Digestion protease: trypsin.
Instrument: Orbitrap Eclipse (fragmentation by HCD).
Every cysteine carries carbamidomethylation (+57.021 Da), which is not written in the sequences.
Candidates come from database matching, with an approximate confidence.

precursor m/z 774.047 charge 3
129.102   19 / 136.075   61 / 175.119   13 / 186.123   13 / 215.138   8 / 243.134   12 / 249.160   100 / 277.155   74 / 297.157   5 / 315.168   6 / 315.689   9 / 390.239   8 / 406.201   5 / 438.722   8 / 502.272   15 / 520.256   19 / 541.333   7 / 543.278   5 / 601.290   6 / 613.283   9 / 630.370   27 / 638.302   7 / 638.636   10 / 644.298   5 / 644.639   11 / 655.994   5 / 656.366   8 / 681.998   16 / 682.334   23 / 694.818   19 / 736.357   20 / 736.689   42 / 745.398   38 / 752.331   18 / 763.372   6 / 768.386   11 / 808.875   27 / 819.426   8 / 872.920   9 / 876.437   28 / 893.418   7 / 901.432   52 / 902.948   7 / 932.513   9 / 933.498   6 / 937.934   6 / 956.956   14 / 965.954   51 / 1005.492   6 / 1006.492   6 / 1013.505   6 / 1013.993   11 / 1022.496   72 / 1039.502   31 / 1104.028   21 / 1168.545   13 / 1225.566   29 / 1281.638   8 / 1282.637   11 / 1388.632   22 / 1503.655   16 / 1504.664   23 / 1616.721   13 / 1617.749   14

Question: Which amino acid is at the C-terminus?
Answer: It is arginine (R).

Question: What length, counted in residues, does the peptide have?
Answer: Residues: 19.

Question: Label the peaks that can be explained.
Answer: 175.119: y1, 502.272: y4, 630.370: y5, 315.689: y5^2, 745.398: y6, 876.437: y7, 438.722: y7^2, 1039.502: y8, 520.256: y8^2, 1168.545: y9, 1225.566: y10, 613.283: y10^2, 1388.632: y11, 694.818: y11^2, 1503.655: y12, 752.331: y12^2, 808.875: y13^2, 872.920: y14^2, 901.432: y15^2, 965.954: y16^2, 1022.496: y17^2, 681.998: y17^3, 1104.028: y18^2, 736.357: y18^3, 277.155: b2, 390.239: b3, 932.513: b8, 1281.638: b11, 956.956: y16-18^2, 249.160: a2, 186.123: internal GK, 215.138: internal LE-28, 243.134: internal LE, 297.157: internal EGK-18, 315.168: internal EGK, 406.201: internal YLE, 136.075: Imm-Y, 682.334: y17^3 13C, 736.689: y18^3 13C, 1282.637: b11 13C, 1504.664: y12 13C

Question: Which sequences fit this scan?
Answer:
  IYLEGKIDYGEYMDKNNVR: 99%